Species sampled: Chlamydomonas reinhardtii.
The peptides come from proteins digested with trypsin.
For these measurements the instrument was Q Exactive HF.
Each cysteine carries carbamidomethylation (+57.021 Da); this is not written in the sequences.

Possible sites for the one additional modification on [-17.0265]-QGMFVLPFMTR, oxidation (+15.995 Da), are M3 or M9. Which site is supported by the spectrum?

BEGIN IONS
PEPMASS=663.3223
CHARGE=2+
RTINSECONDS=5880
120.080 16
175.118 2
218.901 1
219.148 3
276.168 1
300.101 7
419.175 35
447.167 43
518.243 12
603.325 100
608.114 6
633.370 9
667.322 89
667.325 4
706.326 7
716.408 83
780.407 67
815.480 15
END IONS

The observation of b4 at 447.167, y5 at 667.322 and y6 at 780.407 is consistent with M9 and inconsistent with M3. Site = M9; peptide = [-17.0265]-QGMFVLPFM[+15.9949]TR.

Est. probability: 99%
Labelled peaks: 120.080 (F immonium); 175.118 (y1); 276.168 (y2); 300.101 (b3); 419.175 (a4); 447.167 (b4); 603.325 (y5-CH4SO); 667.322 (y5); 716.408 (y6-CH4SO); 780.407 (y6); 815.480 (y7-CH4SO)